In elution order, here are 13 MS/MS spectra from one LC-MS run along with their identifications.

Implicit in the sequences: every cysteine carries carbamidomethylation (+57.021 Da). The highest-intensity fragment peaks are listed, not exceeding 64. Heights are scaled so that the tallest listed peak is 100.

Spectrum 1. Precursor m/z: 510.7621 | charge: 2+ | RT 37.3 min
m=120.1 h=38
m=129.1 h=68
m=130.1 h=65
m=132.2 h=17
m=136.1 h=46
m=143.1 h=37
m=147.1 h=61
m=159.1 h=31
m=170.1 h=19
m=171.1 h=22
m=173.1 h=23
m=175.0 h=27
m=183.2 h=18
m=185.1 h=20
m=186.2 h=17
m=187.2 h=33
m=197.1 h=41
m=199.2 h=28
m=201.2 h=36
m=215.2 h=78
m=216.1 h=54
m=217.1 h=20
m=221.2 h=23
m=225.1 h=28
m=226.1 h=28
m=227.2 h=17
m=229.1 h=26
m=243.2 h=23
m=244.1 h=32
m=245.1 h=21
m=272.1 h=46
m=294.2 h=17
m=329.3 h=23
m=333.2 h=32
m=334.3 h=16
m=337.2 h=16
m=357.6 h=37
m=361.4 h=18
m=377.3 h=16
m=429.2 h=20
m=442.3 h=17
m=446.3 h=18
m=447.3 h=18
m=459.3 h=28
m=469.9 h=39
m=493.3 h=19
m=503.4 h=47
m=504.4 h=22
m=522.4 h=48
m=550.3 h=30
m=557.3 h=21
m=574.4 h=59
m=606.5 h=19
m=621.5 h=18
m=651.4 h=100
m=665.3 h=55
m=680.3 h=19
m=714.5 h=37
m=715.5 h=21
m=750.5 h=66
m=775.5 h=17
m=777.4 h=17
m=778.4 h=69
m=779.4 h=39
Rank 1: ELGM(ox)AGLWK
Match probability: 99%
Calculated monoisotopic mass: 1019.5110 Da | Share of listed intensity explained: 29% | Cleavages seen: 7 of 8 | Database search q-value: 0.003 | Protein: Phosphate carrier protein, mitochondrial-like (A0A913XGT0) | Position in protein: 290-298 | Taxon: Exaiptasia diaphana
Interpreted peaks: 147.1 (y1), 333.2 (y2), 446.3 (y3), 503.4 (y4), 574.4 (y5), 361.4 (y6^2+), 778.4 (y7), 243.2 (b2), 447.3 (b4), 225.1 (b2-H2O), 429.2 (b4-H2O), 557.3 (b6-H2O), 215.2 (a2), 272.1 (a3), 159.1 (immonium W), 779.4 (y7 isotope)

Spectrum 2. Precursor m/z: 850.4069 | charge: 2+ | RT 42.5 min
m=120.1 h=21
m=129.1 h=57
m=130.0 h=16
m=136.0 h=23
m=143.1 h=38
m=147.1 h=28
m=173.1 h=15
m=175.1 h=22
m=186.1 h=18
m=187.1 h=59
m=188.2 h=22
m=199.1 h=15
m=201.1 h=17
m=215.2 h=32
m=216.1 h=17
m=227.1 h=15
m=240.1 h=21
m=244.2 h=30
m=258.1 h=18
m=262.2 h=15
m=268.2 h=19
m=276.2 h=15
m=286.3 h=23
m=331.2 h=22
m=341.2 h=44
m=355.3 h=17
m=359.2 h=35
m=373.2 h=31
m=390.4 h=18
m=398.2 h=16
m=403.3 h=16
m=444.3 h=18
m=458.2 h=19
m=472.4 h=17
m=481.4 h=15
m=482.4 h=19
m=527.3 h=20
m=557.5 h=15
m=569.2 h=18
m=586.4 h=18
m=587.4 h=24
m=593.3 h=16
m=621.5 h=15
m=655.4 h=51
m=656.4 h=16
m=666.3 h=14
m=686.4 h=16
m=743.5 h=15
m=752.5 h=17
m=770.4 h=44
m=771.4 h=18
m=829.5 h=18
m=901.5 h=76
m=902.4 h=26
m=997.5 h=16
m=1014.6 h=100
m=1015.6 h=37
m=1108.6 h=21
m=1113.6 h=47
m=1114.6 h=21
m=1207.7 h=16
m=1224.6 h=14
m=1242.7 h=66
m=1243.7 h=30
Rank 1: DVSGVEVLMDQHQSR
Match probability: 99%
Calculated monoisotopic mass: 1698.7995 Da | Share of listed intensity explained: 59% | Cleavages seen: 12 of 14 | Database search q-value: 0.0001
Interpreted peaks: 175.1 (y1), 262.2 (y2), 390.4 (y3), 527.3 (y4), 655.4 (y5), 770.4 (y6), 901.5 (y7), 1014.6 (y8), 1113.6 (y9), 557.5 (y9^2+), 1242.7 (y10), 743.5 (y13^2+), 215.2 (b2), 359.2 (b4), 458.2 (b5), 587.4 (b6), 686.4 (b7), 244.2 (y2-H2O), 373.2 (y3-NH3), 997.5 (y8-NH3), 1224.6 (y10-H2O), 341.2 (b4-H2O), 187.1 (a2), 331.2 (a4), 656.4 (y5 isotope), 771.4 (y6 isotope), 902.4 (y7 isotope), 1015.6 (y8 isotope), 1114.6 (y9 isotope), 1243.7 (y10 isotope)

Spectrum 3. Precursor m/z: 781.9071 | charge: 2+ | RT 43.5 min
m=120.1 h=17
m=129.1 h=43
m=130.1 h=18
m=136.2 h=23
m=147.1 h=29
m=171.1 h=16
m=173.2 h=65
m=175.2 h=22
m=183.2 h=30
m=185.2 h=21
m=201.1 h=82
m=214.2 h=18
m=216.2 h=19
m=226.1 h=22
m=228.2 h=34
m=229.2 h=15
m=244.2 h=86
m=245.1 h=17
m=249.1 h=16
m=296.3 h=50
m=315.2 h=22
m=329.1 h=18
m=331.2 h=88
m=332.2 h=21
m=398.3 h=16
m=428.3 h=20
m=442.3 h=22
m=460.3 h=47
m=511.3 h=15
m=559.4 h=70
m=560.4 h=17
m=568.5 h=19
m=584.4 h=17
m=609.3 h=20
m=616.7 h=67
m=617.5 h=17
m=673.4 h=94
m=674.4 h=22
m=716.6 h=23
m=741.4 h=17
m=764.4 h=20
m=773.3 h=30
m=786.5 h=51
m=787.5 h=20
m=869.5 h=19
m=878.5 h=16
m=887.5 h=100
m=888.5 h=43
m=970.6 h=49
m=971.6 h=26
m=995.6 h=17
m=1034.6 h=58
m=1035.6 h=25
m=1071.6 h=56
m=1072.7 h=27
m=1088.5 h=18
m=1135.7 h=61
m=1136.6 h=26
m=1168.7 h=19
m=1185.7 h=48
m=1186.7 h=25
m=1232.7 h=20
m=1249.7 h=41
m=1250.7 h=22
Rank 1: ISLNTM(ox)TLNVESPK
Match probability: 99%
Calculated monoisotopic mass: 1561.8022 Da | Share of listed intensity explained: 61% | Cleavages seen: 12 of 13 | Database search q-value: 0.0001 | Protein: Band 7 domain-containing protein (A0A913XN71) | Position in protein: 43-56 | Taxon: Exaiptasia diaphana
Interpreted peaks: 147.1 (y1), 244.2 (y2), 331.2 (y3), 460.3 (y4), 559.4 (y5), 673.4 (y6), 786.5 (y7), 887.5 (y8), 1034.6 (y9), 1135.7 (y10), 568.5 (y10^2+), 1249.7 (y11), 201.1 (b2), 428.3 (b4), 1232.7 (b11), 129.1 (y1-H2O), 226.1 (y2-H2O), 442.3 (y4-H2O), 869.5 (y8-H2O), 183.2 (b2-H2O), 296.3 (b3-H2O), 511.3 (b5-H2O), 173.2 (a2), 560.4 (y5 isotope), 674.4 (y6 isotope), 787.5 (y7 isotope), 888.5 (y8 isotope), 1035.6 (y9 isotope), 1136.6 (y10 isotope), 1250.7 (y11 isotope)

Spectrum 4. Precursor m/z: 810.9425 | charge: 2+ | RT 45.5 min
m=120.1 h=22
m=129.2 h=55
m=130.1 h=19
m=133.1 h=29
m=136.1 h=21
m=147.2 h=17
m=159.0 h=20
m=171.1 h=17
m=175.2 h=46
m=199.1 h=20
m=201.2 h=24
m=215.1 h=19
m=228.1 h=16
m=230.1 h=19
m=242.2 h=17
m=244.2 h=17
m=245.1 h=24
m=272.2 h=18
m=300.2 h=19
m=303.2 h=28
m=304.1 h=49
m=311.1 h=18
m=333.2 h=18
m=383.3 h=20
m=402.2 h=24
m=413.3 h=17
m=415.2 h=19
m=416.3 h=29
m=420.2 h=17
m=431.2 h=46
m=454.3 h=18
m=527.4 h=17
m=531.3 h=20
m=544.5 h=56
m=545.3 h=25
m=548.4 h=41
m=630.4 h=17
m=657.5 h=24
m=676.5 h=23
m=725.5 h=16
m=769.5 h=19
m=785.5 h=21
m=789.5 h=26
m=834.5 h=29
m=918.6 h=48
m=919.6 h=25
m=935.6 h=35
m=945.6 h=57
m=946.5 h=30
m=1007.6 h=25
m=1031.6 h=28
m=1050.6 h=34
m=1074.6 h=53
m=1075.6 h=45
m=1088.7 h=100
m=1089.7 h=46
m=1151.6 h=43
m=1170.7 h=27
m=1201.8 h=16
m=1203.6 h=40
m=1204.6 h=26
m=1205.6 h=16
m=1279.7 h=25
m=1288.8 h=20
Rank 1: TACSIGIEIKPLYR
Match probability: 99%
Calculated monoisotopic mass: 1619.8705 Da | Share of listed intensity explained: 35% | Cleavages seen: 10 of 13 | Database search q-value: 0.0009 | Protein: Uncharacterized protein (A0A913YK56) | Position in protein: 153-166 | Taxon: Exaiptasia diaphana
Interpreted peaks: 175.2 (y1), 548.4 (y4), 676.5 (y5), 789.5 (y6), 918.6 (y7), 1031.6 (y8), 1088.7 (y9), 1201.8 (y10), 1288.8 (y11), 333.2 (b3), 420.2 (b4), 945.6 (b9), 1170.7 (b11), 531.3 (y4-NH3), 402.2 (b4-H2O), 136.1 (immonium Y), 919.6 (y7 isotope), 946.5 (b9 isotope), 1089.7 (y9 isotope)

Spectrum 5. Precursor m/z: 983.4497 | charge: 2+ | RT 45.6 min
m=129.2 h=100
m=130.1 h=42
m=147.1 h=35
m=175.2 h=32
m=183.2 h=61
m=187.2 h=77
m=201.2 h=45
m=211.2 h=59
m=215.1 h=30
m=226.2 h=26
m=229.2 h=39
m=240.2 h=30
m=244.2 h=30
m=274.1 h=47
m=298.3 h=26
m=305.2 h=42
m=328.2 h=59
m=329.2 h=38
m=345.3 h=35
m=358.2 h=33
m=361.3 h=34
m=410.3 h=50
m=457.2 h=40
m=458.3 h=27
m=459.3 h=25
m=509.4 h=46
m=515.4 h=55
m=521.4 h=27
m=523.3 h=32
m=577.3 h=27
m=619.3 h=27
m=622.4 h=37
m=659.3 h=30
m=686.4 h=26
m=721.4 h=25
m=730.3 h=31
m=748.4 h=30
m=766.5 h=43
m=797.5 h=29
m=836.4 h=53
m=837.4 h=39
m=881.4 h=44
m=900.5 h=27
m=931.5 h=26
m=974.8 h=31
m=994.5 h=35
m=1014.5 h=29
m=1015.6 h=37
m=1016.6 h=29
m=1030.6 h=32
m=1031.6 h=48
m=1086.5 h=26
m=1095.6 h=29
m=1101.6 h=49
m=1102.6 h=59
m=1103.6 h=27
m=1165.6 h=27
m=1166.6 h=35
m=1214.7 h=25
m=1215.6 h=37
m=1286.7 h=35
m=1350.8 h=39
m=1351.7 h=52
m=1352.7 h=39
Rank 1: SADVNQDNKLDFEEWR
Match probability: 90%
Calculated monoisotopic mass: 1964.8864 Da | Share of listed intensity explained: 19% | Cleavages seen: 10 of 15 | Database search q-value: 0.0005 | Protein: EF-hand domain-containing protein (A0A913XZF1) | Position in protein: 646-661 | Taxon: Exaiptasia diaphana
Interpreted peaks: 175.2 (y1), 361.3 (y2), 619.3 (y4), 766.5 (y5), 881.4 (y6), 994.5 (y7), 1351.7 (y10), 797.5 (y12^2+), 274.1 (b3), 730.3 (b7), 748.4 (y5-H2O), 974.8 (precursor-H2O^2+), 1352.7 (y10 isotope)

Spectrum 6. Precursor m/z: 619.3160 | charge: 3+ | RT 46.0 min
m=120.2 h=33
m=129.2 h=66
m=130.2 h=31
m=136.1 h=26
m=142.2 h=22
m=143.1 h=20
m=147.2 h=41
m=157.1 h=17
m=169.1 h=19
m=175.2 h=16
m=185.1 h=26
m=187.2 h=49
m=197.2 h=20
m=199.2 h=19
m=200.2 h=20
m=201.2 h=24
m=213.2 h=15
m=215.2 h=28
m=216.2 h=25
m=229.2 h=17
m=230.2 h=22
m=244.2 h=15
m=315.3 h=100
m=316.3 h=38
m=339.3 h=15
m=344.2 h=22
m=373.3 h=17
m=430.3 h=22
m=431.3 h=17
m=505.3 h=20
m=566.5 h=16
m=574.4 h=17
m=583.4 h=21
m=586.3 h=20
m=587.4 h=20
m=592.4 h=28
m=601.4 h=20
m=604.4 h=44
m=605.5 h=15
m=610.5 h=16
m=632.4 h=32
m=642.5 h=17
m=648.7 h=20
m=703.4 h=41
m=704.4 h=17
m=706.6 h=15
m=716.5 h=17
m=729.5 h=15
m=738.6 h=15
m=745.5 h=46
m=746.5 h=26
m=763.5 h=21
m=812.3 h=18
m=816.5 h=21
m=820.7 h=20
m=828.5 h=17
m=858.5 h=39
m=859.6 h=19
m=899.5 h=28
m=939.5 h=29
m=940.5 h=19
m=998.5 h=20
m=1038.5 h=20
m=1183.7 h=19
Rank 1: (pyro)-QIAEKDCAVILSNHFK
Match probability: 99%
Calculated monoisotopic mass: 1854.9298 Da | Share of listed intensity explained: 29% | Cleavages seen: 9 of 15 | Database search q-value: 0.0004
Interpreted peaks: 147.2 (y1), 431.3 (y3), 632.4 (y5), 745.5 (y6), 373.3 (y6^2+), 858.5 (y7), 716.5 (y12^2+), 816.5 (y14^2+), 828.5 (b7), 899.5 (b8), 998.5 (b9), 129.2 (y1-H2O), 197.2 (a2), 120.2 (immonium F), 746.5 (y6 isotope), 859.6 (y7 isotope)

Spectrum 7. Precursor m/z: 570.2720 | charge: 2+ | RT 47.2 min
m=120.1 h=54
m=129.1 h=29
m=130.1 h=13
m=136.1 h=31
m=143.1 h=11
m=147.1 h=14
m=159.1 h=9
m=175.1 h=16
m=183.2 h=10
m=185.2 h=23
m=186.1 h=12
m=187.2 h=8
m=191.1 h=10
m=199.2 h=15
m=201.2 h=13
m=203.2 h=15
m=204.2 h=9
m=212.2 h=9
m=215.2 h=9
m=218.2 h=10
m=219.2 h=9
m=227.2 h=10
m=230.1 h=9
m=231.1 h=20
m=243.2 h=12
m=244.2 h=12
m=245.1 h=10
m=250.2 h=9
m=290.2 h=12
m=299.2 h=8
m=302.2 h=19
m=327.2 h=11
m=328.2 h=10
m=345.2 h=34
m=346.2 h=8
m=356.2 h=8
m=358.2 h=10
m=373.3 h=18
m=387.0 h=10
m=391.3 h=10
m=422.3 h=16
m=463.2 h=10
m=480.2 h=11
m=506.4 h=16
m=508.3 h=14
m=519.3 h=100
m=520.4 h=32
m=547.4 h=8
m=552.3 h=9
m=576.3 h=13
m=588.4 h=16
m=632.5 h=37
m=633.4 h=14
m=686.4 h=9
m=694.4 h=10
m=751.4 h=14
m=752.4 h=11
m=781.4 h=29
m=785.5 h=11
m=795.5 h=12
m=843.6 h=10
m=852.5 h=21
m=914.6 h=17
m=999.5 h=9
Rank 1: DDNYLPGFAK
Match probability: 99%
Calculated monoisotopic mass: 1138.5295 Da | Share of listed intensity explained: 43% | Cleavages seen: 7 of 9 | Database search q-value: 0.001 | Protein: Ferritin (A0A913XQE5) | Position in protein: 94-103 | Taxon: Exaiptasia diaphana
Interpreted peaks: 147.1 (y1), 218.2 (y2), 422.3 (y4), 519.3 (y5), 632.5 (y6), 795.5 (y7), 231.1 (b2), 345.2 (b3), 508.3 (b4), 201.2 (y2-NH3), 327.2 (b3-H2O), 203.2 (a2), 480.2 (a4), 120.1 (immonium F), 136.1 (immonium Y), 520.4 (y5 isotope), 633.4 (y6 isotope)

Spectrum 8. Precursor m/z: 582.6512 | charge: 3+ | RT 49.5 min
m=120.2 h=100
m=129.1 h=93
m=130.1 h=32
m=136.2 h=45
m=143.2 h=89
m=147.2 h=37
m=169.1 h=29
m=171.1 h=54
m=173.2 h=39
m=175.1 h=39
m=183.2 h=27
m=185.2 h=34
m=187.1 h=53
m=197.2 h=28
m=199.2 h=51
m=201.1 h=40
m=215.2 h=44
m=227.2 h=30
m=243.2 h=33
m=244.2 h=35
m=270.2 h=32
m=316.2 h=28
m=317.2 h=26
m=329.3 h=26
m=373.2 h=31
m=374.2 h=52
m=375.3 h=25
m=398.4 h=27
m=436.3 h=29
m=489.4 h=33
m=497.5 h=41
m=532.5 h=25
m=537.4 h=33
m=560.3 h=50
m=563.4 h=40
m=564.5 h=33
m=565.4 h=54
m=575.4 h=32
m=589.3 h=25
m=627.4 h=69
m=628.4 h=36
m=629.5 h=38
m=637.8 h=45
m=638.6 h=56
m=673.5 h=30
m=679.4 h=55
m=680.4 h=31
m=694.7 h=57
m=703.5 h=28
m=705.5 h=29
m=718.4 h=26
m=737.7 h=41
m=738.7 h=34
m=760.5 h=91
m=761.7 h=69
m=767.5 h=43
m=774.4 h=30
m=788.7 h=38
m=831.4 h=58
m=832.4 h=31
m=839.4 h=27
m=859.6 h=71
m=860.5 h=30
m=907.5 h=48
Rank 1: GLTSINSDVVSLADKAR
Match probability: 99%
Calculated monoisotopic mass: 1744.9319 Da | Share of listed intensity explained: 29% | Cleavages seen: 10 of 16 | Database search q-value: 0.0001 | Protein: Acetyltransferase component of pyruvate dehydrogenase complex (A0A913WX16) | Position in protein: 379-395 | Taxon: Exaiptasia diaphana
Interpreted peaks: 175.1 (y1), 374.2 (y3), 489.4 (y4), 560.3 (y5), 673.5 (y6), 760.5 (y7), 859.6 (y8), 637.8 (y12^2+), 694.7 (y13^2+), 788.7 (y15^2+), 171.1 (b2), 629.5 (b13^2+), 143.2 (a2), 244.2 (a3), 537.4 (y10^2+ or b11^2+), 860.5 (y8 isotope)

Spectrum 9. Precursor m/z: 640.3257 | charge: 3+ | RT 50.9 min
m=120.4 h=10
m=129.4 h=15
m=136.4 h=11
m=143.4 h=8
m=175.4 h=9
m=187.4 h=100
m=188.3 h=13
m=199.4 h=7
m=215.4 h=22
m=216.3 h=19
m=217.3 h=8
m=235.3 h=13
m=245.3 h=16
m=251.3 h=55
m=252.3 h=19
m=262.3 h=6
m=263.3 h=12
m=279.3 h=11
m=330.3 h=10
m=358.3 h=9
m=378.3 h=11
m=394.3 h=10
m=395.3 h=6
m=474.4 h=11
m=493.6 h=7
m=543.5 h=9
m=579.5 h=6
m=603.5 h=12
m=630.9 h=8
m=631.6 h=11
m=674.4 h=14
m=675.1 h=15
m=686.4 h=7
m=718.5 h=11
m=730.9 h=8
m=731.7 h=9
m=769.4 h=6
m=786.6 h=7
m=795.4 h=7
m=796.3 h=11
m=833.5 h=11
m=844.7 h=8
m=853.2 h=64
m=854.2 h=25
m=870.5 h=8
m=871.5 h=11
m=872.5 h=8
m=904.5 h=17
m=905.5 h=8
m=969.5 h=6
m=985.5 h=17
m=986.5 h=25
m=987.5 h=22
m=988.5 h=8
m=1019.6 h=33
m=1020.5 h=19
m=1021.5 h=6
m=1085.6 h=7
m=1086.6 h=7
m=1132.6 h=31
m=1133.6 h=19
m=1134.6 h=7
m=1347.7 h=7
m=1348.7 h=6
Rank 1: TLDEISKLDADDESLVR
Match probability: 99%
Calculated monoisotopic mass: 1917.9531 Da | Share of listed intensity explained: 48% | Cleavages seen: 12 of 16 | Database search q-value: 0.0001 | Protein: Rho GDP-dissociation inhibitor 3 (A0A913X887) | Position in protein: 31-47 | Taxon: Exaiptasia diaphana
Interpreted peaks: 474.4 (y4), 603.5 (y5), 718.5 (y6), 833.5 (y7), 904.5 (y8), 1019.6 (y9), 1132.6 (y10), 630.9 (y11^2+), 1347.7 (y12), 674.4 (y12^2+), 730.9 (y13^2+), 795.4 (y14^2+), 853.2 (y15^2+), 215.4 (b2), 330.3 (b3), 394.3 (b7^2+), 1086.6 (b10), 786.6 (y14-H2O^2+), 769.4 (b7-H2O), 187.4 (a2), 905.5 (y8 isotope), 1020.5 (y9 isotope), 1133.6 (y10 isotope), 1348.7 (y12 isotope)

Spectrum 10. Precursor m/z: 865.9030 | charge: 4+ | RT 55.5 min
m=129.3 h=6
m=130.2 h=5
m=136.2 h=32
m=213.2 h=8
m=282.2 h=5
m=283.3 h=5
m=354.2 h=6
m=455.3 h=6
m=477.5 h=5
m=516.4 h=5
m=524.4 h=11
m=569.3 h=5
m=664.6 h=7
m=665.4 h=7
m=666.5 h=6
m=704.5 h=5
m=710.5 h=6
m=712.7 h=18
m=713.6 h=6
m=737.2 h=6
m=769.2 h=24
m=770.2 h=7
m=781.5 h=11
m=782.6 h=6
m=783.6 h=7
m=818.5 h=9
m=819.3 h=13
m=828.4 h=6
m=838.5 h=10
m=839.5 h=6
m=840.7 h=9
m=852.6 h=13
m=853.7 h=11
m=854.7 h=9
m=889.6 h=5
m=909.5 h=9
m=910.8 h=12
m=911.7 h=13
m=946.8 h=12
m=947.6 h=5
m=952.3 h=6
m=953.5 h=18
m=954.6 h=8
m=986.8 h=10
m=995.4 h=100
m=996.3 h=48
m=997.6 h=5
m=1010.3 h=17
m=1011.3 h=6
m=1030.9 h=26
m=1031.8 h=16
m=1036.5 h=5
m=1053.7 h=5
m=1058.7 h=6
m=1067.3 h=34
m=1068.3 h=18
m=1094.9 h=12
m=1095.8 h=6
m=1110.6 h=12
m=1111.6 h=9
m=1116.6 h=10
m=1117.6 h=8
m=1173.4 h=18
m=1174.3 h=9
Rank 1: (pyro)-QIDNPNYKGEWVHPEIDNPDYTADDKLYK
Match probability: 90%
Calculated monoisotopic mass: 3459.5895 Da | Share of listed intensity explained: 45% | Cleavages seen: 7 of 28 | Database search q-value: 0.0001 | Protein: Calreticulin (A0A913X949) | Position in protein: 278-306 | Taxon: Exaiptasia diaphana
Interpreted peaks: 781.5 (y6), 852.6 (y7), 953.5 (y8), 477.5 (y8^2+), 1116.6 (y9), 665.4 (b6), 828.4 (b7), 1010.3 (b17^2+), 1173.4 (b20^2+), 129.3 (y1-H2O), 995.4 (b9-H2O), 1067.3 (y18^2+ or b18^2+), 136.2 (immonium Y), 782.6 (y6 isotope), 954.6 (y8 isotope), 996.3 (b9-H2O isotope), 1117.6 (y9 isotope)

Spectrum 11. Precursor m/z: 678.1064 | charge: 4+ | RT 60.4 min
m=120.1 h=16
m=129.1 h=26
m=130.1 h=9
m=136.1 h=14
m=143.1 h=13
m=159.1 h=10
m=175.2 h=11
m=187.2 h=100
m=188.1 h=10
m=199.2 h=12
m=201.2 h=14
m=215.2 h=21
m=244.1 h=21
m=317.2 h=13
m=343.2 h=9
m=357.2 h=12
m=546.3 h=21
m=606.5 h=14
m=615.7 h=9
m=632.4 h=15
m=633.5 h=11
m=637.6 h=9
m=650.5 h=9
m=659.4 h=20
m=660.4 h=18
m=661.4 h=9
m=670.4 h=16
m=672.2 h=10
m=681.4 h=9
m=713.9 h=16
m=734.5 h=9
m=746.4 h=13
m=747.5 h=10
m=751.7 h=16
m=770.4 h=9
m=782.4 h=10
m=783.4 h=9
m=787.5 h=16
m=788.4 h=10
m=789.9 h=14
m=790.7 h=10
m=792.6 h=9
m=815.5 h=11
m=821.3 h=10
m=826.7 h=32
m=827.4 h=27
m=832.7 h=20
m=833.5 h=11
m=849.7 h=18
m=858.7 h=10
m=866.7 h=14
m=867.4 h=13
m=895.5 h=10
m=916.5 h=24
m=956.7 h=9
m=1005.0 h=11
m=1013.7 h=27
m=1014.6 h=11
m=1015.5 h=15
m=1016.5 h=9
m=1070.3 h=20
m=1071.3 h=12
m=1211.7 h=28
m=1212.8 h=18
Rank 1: TLQDLLDNVDDKKPVVEQLNDAAR
Match probability: 99%
Calculated monoisotopic mass: 2708.3981 Da | Share of listed intensity explained: 49% | Cleavages seen: 15 of 23 | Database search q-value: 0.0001 | Protein: Dystonin-like (A0A913WYD5) | Position in protein: 5060-5083 | Taxon: Exaiptasia diaphana
Interpreted peaks: 175.2 (y1), 317.2 (y3), 159.1 (y3^2+), 546.3 (y5), 659.4 (y6), 787.5 (y7), 916.5 (y8), 1015.5 (y9), 1211.7 (y11), 606.5 (y11^2+), 670.4 (y12^2+), 734.5 (y13^2+), 849.7 (y15^2+), 1013.7 (y18^2+), 1070.3 (y19^2+), 215.2 (b2), 343.2 (b3), 770.4 (y7-NH3), 826.7 (y22-H2O^3+), 782.4 (b7-NH3), 895.5 (b8-H2O), 187.2 (a2), 788.4 (y7 isotope), 1016.5 (y9 isotope), 1212.8 (y11 isotope)

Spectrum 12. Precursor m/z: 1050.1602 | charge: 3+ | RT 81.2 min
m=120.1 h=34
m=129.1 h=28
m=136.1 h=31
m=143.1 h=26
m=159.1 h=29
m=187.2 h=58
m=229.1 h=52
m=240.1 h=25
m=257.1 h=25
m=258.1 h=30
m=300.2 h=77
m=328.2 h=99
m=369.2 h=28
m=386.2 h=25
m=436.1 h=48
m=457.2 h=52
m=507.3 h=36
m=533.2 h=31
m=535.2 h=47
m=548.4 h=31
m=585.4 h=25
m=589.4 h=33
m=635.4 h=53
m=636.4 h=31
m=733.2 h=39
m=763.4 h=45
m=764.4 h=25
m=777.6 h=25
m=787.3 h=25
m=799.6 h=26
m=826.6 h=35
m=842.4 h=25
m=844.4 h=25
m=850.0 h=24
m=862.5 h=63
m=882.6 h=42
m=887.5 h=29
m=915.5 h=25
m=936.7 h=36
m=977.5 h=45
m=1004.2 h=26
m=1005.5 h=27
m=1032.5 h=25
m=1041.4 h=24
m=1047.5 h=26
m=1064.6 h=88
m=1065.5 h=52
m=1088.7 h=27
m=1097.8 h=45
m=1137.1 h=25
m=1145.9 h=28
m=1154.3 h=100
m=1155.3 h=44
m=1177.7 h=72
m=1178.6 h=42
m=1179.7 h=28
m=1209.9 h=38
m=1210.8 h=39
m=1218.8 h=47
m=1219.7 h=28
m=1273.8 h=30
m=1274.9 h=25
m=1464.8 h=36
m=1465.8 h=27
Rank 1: (ac)-ADVEQQENGEQDLWSSILSDVQSSASRK
Match probability: 99%
Calculated monoisotopic mass: 3147.4592 Da | Share of listed intensity explained: 52% | Cleavages seen: 16 of 27 | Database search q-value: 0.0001 | Protein: Dynein light intermediate chain (A0A913XXY4) | Position in protein: 2-29 | Taxon: Exaiptasia diaphana
Interpreted peaks: 548.4 (y5), 635.4 (y6), 763.4 (y7), 862.5 (y8), 977.5 (y9), 1064.6 (y10), 1177.7 (y11), 1464.8 (y14), 733.2 (y14^2+), 882.6 (y16^2+), 1004.2 (y18^2+), 1154.3 (y21^2+), 1218.8 (y22^2+), 229.1 (b2), 328.2 (b3), 457.2 (b4), 585.4 (b5), 842.4 (b7), 129.1 (y1-H2O), 844.4 (y8-H2O), 1047.5 (y10-NH3), 300.2 (a3), 159.1 (immonium W), 764.4 (y7 isotope), 1065.5 (y10 isotope), 1178.6 (y11 isotope), 1465.8 (y14 isotope)

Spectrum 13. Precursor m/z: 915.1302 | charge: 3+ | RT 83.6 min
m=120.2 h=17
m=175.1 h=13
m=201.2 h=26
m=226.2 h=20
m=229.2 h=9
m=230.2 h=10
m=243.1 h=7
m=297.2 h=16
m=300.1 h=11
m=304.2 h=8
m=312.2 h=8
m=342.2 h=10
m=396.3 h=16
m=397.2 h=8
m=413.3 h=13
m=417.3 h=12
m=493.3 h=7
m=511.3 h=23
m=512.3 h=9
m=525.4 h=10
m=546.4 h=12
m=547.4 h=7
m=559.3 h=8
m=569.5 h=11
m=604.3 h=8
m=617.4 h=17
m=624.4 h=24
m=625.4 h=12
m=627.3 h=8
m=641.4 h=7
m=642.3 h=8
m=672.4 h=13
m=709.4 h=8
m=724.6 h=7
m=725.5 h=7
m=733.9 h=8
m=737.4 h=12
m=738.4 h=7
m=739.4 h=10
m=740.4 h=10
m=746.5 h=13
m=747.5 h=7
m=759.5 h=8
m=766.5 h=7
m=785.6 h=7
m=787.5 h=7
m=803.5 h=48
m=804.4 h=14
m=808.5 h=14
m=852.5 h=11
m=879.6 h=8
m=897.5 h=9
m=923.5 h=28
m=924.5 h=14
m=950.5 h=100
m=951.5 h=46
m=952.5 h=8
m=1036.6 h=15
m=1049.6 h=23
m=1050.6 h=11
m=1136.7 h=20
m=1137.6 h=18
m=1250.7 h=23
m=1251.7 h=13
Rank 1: DIPQAVDILADITQNSVFGEAEIER
Match probability: 98%
Calculated monoisotopic mass: 2742.3712 Da | Share of listed intensity explained: 59% | Cleavages seen: 18 of 24 | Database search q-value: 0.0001 | Protein: Mitochondrial-processing peptidase subunit beta (A0A913XHY2) | Position in protein: 146-170 | Taxon: Exaiptasia diaphana
Interpreted peaks: 175.1 (y1), 304.2 (y2), 417.3 (y3), 546.4 (y4), 617.4 (y5), 746.5 (y6), 803.5 (y7), 950.5 (y8), 1049.6 (y9), 1136.7 (y10), 1250.7 (y11), 740.4 (y13^2+), 229.2 (b2), 525.4 (b5), 624.4 (b6), 739.4 (b7), 852.5 (b8), 1036.6 (b10), 897.5 (b17^2+), 785.6 (y7-H2O), 201.2 (a2), 120.2 (immonium F), 625.4 (b6 isotope), 804.4 (y7 isotope), 951.5 (y8 isotope), 1050.6 (y9 isotope), 1137.6 (y10 isotope), 1251.7 (y11 isotope)

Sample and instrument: Organism(s): Exaiptasia diaphana. The sample: material: host tissue fraction (symbionts removed). Cleavage enzyme: trypsin. Acquired on Orbitrap Fusion Lumos with HCD. MS2 resolution: low (0.5 m/z tolerance).